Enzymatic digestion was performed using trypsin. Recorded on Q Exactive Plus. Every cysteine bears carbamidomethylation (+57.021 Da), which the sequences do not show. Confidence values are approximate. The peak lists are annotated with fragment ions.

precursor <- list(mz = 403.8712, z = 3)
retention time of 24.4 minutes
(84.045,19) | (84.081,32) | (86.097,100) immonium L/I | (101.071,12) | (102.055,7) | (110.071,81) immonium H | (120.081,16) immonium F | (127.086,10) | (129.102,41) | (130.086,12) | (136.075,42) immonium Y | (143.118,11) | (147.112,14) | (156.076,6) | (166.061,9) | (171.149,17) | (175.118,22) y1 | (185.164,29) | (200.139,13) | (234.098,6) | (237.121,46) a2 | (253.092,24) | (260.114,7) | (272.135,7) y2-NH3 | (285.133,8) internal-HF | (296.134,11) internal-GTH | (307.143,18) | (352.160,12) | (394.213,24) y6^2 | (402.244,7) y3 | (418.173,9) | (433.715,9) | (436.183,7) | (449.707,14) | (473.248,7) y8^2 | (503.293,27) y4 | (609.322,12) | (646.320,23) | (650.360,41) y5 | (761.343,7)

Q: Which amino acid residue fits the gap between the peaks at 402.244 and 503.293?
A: Delta = 101.049; match: threonine (T) (residue mass 101.048).

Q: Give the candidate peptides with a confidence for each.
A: TYGTHFTINR
Confidence: 99%

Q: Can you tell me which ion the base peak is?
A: The ion at m/z 86.097 is immonium L/I, corresponding to the immonium ion of leucine or isoleucine.